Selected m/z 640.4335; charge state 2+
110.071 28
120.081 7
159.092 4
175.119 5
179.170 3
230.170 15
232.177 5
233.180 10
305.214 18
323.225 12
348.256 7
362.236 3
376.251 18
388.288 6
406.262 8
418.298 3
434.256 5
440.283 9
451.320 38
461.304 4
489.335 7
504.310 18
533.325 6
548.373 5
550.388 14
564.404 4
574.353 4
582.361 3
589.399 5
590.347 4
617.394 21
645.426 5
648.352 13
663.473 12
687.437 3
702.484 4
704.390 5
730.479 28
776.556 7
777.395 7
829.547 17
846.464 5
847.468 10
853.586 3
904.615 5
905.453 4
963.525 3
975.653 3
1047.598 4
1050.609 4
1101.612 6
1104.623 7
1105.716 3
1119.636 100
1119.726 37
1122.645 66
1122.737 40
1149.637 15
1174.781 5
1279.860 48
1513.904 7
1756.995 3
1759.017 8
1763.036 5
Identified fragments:
ion	m/z
y1+ +K(tmtpro)	451.32
y2+ +V	550.39
y3+ +I	663.47
b1+ +(tmtpro)-I	418.30
b2+ +A	489.34
b4+ +AG	617.39
b5+ +I	730.48
b6+ +V	829.55
y4-H2O+	702.48
a4+	589.40
prec+	1279.86
tag ion	305.21
Assignment: (tmtpro)-IAAGIVK(tmtpro) - uncertain or (tmtpro)-LAAGLVK(tmtpro) - uncertain
These differ only by I and L, which have the same mass.
Precursor neutral mass: 1278.852 Da

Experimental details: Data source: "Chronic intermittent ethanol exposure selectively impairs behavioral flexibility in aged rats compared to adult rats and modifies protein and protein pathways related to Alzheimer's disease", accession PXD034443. Sample origin: Rattus norvegicus. The sample: material: hippocampus; time: aged (70 weeks old at start); tmt mix: ethanol gavage and water gavage rats; fraction: 18. The protease used was trypsin. Data acquired on Q Exactive HF.